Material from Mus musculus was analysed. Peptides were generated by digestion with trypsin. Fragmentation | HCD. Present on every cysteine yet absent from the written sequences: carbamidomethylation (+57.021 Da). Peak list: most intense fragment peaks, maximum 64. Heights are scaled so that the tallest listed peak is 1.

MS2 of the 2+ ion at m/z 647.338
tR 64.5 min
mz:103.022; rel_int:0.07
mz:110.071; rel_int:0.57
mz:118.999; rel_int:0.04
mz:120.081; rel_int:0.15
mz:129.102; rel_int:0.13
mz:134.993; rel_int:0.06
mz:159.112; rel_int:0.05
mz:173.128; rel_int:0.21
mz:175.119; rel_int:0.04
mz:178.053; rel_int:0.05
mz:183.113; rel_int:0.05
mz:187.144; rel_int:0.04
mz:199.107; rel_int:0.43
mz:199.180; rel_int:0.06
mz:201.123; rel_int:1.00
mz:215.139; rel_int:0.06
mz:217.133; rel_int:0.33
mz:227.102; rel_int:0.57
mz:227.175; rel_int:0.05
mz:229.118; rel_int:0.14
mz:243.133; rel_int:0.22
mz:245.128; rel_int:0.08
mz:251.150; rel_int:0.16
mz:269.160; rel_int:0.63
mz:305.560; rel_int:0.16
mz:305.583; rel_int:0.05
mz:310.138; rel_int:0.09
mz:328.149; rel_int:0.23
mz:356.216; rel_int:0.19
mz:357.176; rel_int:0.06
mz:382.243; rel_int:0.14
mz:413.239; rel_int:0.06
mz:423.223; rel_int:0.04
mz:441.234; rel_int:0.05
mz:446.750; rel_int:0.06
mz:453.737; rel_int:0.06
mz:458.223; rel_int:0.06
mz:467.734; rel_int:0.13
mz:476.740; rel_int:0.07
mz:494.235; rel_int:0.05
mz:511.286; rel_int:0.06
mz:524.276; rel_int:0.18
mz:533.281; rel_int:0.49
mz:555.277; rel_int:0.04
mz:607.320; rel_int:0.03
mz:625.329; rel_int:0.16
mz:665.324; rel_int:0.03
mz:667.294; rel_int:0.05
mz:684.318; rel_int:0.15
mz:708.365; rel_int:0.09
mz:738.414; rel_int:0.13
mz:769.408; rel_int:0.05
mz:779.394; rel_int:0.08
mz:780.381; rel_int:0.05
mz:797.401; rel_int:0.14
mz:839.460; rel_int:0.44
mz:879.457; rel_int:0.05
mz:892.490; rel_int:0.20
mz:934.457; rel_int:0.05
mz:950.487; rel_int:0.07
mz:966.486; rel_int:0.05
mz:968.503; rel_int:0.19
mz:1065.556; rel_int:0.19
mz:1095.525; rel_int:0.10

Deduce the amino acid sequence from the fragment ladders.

The neutral mass of the precursor (m/z 647.338, 2+) is 1292.661 Da.

The y ladder begins at 19.018 (water plus a proton) and is read from the C-terminus:
y2 269.160: +250.142 = a gap that could be H + L/I
y3 382.243: +113.083 = L/I
y4 511.286: +129.043 = E
y5 625.329: +114.043 = N
y6 738.414: +113.085 = L/I
y7 839.460: +101.046 = T
y8 968.503: +129.043 = E
y9 1065.556: +97.053 = P
From the last y ion up to MH+: 228.11 = a gap that could be D + L/I, or E + V, or M + P

Reading, N- to C-terminus: {228.11}PETLNEL{250.142} (unresolved stretches are given as masses). L = Leu or Ile.

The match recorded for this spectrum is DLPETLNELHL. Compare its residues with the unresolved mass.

228.11 = DL (calculated 228.111)
250.142 = HL (calculated 250.143)
The peptide's calculated mass is 1292.661 Da.

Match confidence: 99%
Annotation: 110.07 H immonium, 187.14 int(TL-CO), 199.11 int(PE-CO), 201.12 a2, 215.14 int(TL), 227.10 int(PE), 229.12 b2, 243.13 int(EL), 251.15 y2-H2O, 269.16 y2, 310.14 int(PET-H2O), 328.15 int(PET), 357.18 int(LNE), 382.24 y3, 441.23 int(LPET), 458.22 int(ETLN), 494.24 int(NELH), 511.29 y4, 524.28 y9-H2O²⁺, 533.28 y9²⁺, 555.28 int(PETLN), 607.32 y5-H2O, 625.33 y5, 684.32 int(PETLNE), 738.41 y6, 839.46 y7, 950.49 y8-H2O, 968.50 y8, 1065.56 y9